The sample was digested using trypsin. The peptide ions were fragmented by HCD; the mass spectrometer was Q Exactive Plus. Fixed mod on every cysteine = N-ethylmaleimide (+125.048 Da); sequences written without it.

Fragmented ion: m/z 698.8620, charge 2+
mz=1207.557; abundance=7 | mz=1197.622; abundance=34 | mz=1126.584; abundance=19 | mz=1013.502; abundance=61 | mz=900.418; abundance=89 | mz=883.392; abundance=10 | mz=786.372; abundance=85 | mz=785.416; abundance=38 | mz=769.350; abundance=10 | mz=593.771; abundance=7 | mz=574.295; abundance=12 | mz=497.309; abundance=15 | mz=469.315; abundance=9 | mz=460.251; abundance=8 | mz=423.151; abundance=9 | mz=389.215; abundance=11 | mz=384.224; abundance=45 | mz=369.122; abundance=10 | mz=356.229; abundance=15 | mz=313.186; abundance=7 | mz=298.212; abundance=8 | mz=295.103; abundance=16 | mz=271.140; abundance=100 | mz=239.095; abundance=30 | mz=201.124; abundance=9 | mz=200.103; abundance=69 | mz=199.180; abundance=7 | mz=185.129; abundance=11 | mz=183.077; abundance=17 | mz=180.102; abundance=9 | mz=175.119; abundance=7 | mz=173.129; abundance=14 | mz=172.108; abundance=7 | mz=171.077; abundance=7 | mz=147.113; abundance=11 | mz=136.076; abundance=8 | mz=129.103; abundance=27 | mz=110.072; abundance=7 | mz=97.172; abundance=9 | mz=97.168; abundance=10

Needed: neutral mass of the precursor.
M = (m/z − 1.00728) × 2 = 1395.709 Da.

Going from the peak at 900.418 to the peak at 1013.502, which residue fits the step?
The residue matching the gap of 113.084 is leucine or isoleucine (L/I), residue mass 113.084.

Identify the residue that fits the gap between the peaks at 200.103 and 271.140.
The two peaks differ by 71.037; this matches alanine (A), residue mass 71.037.

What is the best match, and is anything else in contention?
AQALINPDNANQK (confidence 99%)

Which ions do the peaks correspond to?
| m/z | ion |
|---|---|
| 271.140 | b3 |
| 900.418 | y8 |
| 786.372 | y7 |
| 200.103 | b2 |
| 1013.502 | y9 |
| 384.224 | b4 |
| 1197.622 | y11 |
| 129.103 | y1-H2O |
| 1126.584 | y10 |
| 183.077 | b2-NH3 |
| 497.309 | b5 |
| 356.229 | a4 |
| 574.295 | y5 |
| 389.215 | y3 |
| 185.129 | AL internal |
| 147.113 | y1 |
| 883.392 | y8-NH3 |
| 769.350 | y7-NH3 |
| 469.315 | a5 |
| 298.212 | ALI internal |
| 460.251 | y4 |
| 313.186 | QAL internal |
| 172.108 | a2 |

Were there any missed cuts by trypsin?
Zero missed sites.